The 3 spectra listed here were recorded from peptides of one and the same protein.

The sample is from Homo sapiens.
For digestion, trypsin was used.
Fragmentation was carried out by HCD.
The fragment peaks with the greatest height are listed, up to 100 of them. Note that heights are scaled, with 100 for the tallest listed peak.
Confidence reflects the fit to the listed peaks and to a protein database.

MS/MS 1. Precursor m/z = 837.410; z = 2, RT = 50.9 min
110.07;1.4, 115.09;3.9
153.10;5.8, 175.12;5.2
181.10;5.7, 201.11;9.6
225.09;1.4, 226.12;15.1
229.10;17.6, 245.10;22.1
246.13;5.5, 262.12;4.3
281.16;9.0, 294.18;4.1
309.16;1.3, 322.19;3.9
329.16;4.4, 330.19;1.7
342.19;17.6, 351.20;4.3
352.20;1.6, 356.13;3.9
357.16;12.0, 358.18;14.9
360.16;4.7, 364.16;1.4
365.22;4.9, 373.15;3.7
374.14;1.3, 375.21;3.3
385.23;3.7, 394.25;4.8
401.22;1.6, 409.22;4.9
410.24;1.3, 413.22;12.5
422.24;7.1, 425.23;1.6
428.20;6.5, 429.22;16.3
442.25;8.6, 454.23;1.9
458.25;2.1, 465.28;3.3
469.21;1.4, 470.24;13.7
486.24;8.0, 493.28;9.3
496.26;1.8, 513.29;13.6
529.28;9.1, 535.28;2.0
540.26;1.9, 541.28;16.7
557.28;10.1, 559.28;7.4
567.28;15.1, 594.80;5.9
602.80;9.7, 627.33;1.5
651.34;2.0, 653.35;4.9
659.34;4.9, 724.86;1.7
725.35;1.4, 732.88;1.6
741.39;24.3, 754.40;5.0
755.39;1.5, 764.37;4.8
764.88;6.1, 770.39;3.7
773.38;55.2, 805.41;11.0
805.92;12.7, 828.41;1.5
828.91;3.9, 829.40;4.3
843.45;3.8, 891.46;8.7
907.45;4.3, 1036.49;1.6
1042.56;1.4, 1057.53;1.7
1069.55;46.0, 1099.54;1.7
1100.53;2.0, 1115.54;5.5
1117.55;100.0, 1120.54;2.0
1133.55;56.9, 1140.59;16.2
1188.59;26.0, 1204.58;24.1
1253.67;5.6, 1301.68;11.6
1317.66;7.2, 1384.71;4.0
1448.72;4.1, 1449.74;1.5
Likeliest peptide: GAPM(ox)LAPEHTLMSFR, highly likely, 90%
Fragment annotation:
175.12	y1
322.19	y2
409.22	y3
540.26	y4
653.35	y5
754.40	y6
891.46	y7
1117.55	y9
559.28	y9++
1188.59	y10
594.80	y10++
1301.68	y11
651.34	y11++
1448.72	y12
724.86	y12++
773.38	y13++
226.12	b3
373.15	b4
486.24	b5
557.28	b6
1099.54	y9-H2O
1100.53	y9-NH3
1384.71	y12-CH4SO
741.39	y13-CH4SO++
764.37	y13-H2O++
764.88	y13-NH3++
309.16	b4-CH4SO
422.24	b5-CH4SO
493.28	b6-CH4SO
458.25	a5
529.28	a6
805.41	p-CH4SO++
828.41	p-H2O++
828.91	p-NH3++
352.20	internal HTL
358.18	internal PM(ox)L
429.22	internal APM(ox)L
110.07	immonium H
805.92	p-CH4SO++ 13C
829.40	p-NH3++ 13C

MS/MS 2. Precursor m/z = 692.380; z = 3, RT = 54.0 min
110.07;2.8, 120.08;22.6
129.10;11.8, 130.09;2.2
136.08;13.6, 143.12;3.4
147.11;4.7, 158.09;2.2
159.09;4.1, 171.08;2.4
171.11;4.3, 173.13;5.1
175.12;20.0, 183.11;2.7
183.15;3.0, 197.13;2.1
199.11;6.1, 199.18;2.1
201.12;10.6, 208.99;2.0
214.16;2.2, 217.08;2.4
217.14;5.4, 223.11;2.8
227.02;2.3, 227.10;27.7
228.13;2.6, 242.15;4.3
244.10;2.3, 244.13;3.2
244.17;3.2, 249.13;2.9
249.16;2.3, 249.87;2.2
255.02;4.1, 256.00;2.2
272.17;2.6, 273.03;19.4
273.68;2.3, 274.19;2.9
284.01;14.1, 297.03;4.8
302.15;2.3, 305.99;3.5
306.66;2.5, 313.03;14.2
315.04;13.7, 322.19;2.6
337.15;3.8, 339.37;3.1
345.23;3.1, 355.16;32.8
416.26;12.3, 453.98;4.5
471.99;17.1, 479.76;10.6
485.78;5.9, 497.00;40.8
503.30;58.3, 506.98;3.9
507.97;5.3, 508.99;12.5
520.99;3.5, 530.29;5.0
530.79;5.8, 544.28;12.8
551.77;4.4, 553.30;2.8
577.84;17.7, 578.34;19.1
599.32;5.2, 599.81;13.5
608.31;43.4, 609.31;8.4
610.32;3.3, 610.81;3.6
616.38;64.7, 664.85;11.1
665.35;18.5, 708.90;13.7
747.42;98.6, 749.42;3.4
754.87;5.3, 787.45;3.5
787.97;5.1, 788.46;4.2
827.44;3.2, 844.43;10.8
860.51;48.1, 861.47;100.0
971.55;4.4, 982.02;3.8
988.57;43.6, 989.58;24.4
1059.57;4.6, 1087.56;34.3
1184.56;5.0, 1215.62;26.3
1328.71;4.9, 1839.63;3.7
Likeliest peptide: LGGIRSYNPEQIMLSAAVR, almost certain, 99%
Fragment annotation:
175.12	y1
274.19	y2
345.23	y3
416.26	y4
503.30	y5
616.38	y6
860.51	y8
988.57	y9
171.11	b2
228.13	b3
747.42	b7
861.47	b8
479.76	b9++
1087.56	b10
544.28	b10++
1215.62	b11
608.31	b11++
1328.71	b12
664.85	b12++
158.09	y1-NH3
485.78	y9-H2O++
599.32	y11-NH3++
844.43	b8-NH3
599.81	b11-NH3++
143.12	a2
1059.57	a10
173.13	internal LS-CO
183.11	internal LS-H2O
199.11	internal PE-CO
201.12	internal LS
214.16	internal QI-CO
227.10	internal PE
242.15	internal QI
337.15	internal PEQ-H2O
355.16	internal PEQ
136.08	immonium Y

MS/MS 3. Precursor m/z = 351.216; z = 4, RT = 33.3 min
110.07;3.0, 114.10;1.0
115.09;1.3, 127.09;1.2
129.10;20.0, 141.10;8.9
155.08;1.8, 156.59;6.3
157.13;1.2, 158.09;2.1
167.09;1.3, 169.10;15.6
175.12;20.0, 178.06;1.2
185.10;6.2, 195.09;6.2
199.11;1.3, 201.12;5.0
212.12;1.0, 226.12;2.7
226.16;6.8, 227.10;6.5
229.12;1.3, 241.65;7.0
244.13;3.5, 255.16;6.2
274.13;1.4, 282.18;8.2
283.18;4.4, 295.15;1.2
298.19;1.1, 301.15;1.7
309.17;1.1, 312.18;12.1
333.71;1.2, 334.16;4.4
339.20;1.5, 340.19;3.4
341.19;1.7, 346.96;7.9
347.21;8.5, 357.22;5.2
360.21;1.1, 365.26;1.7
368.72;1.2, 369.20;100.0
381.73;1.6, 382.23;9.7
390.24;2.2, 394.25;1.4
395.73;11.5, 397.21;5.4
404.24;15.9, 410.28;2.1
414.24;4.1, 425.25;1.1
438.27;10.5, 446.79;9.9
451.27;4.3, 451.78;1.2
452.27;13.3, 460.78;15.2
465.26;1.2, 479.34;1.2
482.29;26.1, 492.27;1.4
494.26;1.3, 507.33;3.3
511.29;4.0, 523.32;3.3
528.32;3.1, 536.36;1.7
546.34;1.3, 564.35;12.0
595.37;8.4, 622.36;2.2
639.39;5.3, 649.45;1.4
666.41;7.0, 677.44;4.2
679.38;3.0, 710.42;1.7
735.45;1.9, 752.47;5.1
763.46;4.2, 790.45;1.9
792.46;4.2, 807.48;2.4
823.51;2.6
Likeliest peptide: KDLGPKPALIGHR, almost certain, 99%
Fragment annotation:
175.12	y1
312.18	y2
156.59	y2++
369.20	y3
185.10	y3++
482.29	y4
241.65	y4++
595.37	y5
298.19	y5++
666.41	y6
333.71	y6++
763.46	y7
382.23	y7++
255.16	y7+++
523.32	y10++
425.25	y12+++
244.13	b2
357.22	b3
414.24	b4
511.29	b5
639.39	b6
368.72	b7++
807.48	b8
404.24	b8++
460.78	b9++
158.09	y1-NH3
295.15	y2-NH3
465.26	y4-NH3
226.12	b2-H2O
227.10	b2-NH3
339.20	b3-H2O
340.19	b3-NH3
397.21	b4-NH3
199.11	b4-NH3++
494.26	b5-NH3
622.36	b6-NH3
360.21	b7-NH3++
790.45	b8-NH3
395.73	b8-NH3++
451.78	b9-H2O++
452.27	b9-NH3++
346.96	p-NH3++++
127.09	internal GP-CO
141.10	internal PA-CO
155.08	internal GP
167.09	internal GH-CO
169.10	internal PA
195.09	internal GH
201.12	internal DL-CO
226.16	internal PK
229.12	internal DL
282.18	internal PAL
283.18	internal GPK
394.25	internal PKPA
410.28	internal KPAL
507.33	internal PKPAL
110.07	immonium H
347.21	p-NH3++++ 13C

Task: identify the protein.
Glycerophosphodiester phosphodiesterase domain-containing protein 5 (GDPD5, Q8WTR4).

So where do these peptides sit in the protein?
KDLGPKPALIGHR (222-234), GAPMLAPEHTLMSFR (235-249), LGGIRSYNPEQIMLSAAVR (522-540).

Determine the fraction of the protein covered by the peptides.
47 of 605 residues; coverage 8%.